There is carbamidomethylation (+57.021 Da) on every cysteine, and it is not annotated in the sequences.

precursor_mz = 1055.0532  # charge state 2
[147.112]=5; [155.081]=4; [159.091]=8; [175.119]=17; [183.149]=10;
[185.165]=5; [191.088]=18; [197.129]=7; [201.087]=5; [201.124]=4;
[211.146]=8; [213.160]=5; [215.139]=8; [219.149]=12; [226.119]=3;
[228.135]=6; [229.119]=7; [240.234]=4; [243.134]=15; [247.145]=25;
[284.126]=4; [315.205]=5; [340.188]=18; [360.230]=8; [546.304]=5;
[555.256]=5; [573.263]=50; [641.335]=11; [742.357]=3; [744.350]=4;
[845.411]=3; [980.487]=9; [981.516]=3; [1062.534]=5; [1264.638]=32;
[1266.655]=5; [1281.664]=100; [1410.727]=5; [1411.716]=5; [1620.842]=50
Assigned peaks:
y1 +R 175.119
y5 546.304
y12 1281.664
y12^2+ 641.335
y13 +E 1410.727
y18^2+ 981.516
b2 +FV 247.145
b3 +I 360.230
b15 1620.842
y12-NH3 1264.638
a2 219.149
int(PG) 155.081
int(PL-CO) 183.149
int(VI-CO) 185.165
int(TL-H2O) 197.129
int(SL) 201.124
int(PL) 211.146
int(VI) 213.160
int(TL) 215.139
int(IE) 243.134
int(EPG) 284.126
int(IEP) 340.188
ID: FVIEPLEPGFGYTLGNSLR
Confidence: 90%
Chemical formula: C99H149N23O28; Intensity explained: 70%; Bonds covered: 8 of 18; Protein's organism: Streptomyces rimosus; Precursor neutral mass: 2108.092 Da

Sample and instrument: The sample material stems from Streptomyces rimosus subsp. rimosus. Sample conditions: material: cells. enzyme=trypsin. What were the spectra measured on? Q Exactive HF. Note that fragments of known charge are reported as if singly charged.